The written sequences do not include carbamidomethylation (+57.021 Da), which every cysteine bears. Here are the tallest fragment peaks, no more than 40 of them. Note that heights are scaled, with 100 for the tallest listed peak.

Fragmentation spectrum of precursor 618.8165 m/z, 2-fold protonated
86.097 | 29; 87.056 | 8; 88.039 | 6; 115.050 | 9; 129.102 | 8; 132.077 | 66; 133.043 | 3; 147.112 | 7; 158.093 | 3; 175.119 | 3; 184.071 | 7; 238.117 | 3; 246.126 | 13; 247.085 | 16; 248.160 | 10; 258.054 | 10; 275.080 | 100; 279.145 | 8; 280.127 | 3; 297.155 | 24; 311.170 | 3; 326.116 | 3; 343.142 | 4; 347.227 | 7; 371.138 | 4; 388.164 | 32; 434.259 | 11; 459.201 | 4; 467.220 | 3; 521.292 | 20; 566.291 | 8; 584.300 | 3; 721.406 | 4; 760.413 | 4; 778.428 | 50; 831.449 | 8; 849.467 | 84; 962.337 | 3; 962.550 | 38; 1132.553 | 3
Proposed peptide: NCIAGTVSSVTK
Confidence: very high, 99%
PTMs: only the fixed ones
Calculated mass: 1235.6180 Da
Precursor mass error: +0.4 ppm
Bond coverage: 9 of 11
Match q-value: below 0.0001
Neutral mass: 1235.618 Da
Explained peaks: 275.080 = b2, 849.467 = y9, 778.428 = y8, 962.550 = y10, 388.164 = b3, 86.097 = immonium L/I, 521.292 = y5, 247.085 = a2, 434.259 = y4, 248.160 = y2, 258.054 = b2-NH3, 831.449 = y9-H2O, 87.056 = a1, 129.102 = y1-H2O, 347.227 = y3, 147.112 = y1, 760.413 = y8-H2O, 721.406 = y7, 371.138 = b3-NH3, 459.201 = b4, 133.043 = immonium C(cam)

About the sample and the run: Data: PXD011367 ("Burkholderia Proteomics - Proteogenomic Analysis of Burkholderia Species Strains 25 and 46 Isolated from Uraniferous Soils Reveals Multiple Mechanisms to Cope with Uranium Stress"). Taxon: Burkholderia sp. H5.7(2011). Digestion enzyme: trypsin. The peptides were measured on Q Exactive.